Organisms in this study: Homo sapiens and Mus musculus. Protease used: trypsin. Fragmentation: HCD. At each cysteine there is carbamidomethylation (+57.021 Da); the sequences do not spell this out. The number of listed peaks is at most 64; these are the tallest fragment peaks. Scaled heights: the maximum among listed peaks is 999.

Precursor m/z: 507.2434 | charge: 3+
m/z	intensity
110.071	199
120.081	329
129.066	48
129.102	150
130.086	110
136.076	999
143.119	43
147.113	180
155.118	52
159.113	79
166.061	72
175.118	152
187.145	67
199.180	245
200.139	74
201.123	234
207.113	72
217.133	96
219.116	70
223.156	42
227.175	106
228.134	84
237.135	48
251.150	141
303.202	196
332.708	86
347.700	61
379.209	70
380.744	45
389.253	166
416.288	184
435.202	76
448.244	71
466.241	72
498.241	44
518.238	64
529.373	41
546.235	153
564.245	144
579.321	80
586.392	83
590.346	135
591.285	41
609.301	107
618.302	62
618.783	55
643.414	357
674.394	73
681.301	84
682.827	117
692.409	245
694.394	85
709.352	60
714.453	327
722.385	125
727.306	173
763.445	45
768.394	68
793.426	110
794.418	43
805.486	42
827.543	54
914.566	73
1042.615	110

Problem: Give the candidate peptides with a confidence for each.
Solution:
1. DIVHSGLAYT[Formyl]MER, very likely

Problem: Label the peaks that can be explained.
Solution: 110.071 Imm-H, 136.076 Imm-Y, 175.118 y1, 201.123 a2, 435.202 y3, 546.235 y4-H2O, 564.245 y4, 591.285 b6-H2O, 609.301 b6, 722.385 b7, 727.306 y5, 793.426 b8

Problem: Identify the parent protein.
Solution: Glutamate dehydrogenase 1, mitochondrial (GLUD1, P00367, Homo sapiens), residues 504 to 516 (shared; other genes: 1).

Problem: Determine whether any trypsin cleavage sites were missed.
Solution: Zero.